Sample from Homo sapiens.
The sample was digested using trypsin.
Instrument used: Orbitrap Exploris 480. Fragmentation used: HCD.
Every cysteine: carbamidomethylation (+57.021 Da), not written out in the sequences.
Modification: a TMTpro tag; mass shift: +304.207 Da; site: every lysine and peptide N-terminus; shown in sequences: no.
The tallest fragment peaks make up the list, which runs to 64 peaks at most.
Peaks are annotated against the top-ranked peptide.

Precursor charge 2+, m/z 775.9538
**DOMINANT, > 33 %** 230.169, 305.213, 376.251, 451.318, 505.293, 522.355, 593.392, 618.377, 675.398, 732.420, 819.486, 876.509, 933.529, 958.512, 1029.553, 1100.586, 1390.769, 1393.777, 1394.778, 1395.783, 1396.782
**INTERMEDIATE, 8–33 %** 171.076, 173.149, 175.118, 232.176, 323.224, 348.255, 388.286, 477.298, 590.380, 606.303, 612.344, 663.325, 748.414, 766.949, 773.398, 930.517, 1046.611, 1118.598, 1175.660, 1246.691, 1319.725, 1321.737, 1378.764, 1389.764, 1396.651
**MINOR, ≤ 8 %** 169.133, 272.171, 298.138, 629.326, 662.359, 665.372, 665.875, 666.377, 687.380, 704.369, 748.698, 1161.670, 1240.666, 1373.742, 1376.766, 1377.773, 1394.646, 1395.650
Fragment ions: y1 +K 451.318; y2 +A 522.355; y3 +A 593.392; y5 +PE 819.486; y6 +G 876.509; y7 +G 933.529; y8 +L 1046.611; y9 +Q[Deamidated] 1175.660; b1 +A 376.251; b2 +Q[Deamidated] 505.293; b3 +L 618.377; b4 +G 675.398; b5 +G 732.420; b7 +PE 958.512; b8 +A 1029.553; b9 +A 1100.586; a1 348.255; a2 477.298; a3 590.380; a7 930.517; parent-H2O(2+) 766.949; int. PEA 298.138; intact tag 305.213
ID: AQ[Deamidated]LGGPEAAK [99%]
PTMs: deamidation on Q2
Calculated monoisotopic mass: 1549.8961 Da
Mass error: -2.0 ppm
Explained intensity: 53%
Neutral mass: 1549.893 Da
Residues whose order the peaks leave open: P6-E7